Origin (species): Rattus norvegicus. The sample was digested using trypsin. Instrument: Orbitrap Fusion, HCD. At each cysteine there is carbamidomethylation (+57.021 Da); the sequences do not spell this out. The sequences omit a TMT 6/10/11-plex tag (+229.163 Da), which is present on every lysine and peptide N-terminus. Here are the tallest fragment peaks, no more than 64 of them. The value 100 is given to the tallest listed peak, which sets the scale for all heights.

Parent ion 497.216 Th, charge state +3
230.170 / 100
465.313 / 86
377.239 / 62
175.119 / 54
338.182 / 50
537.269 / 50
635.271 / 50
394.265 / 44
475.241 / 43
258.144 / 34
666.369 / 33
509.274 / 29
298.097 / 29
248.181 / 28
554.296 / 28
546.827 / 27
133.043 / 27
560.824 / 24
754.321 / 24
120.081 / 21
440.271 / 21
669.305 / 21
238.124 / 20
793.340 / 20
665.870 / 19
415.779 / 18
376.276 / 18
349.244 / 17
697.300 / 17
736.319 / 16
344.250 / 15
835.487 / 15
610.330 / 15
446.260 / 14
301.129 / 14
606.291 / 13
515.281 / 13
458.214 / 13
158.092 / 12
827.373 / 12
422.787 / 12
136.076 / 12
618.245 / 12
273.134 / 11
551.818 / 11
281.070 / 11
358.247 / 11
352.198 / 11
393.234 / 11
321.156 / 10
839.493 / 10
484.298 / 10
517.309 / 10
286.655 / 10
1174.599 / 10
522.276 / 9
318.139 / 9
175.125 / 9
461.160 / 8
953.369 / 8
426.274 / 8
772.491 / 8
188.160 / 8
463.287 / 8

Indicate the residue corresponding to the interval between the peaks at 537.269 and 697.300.
The gap amounts to 160.031; the matching residue is cysteine (C) with carbamidomethylation at residue mass 160.031.

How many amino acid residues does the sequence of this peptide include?
The peptide has 9 residues.

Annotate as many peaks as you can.
175.119,y1
338.182,y2
475.241,y3
238.124,y3++
635.271,y4
318.139,y4++
736.319,y5
793.340,y6
953.369,y7
377.239,b1
537.269,b2
697.300,b3
754.321,b4
158.092,y1-NH3
321.156,y2-NH3
458.214,y3-NH3
618.245,y4-NH3
349.244,a1
509.274,a2
669.305,a3
273.134,int(HY-CO)
298.097,int(CH)
301.129,int(HY)
461.160,int(CHY)
120.081,imm F
133.043,imm C(cam)
136.076,imm Y
230.170,whole tag

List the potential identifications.
- FCCGTCHYR 0.99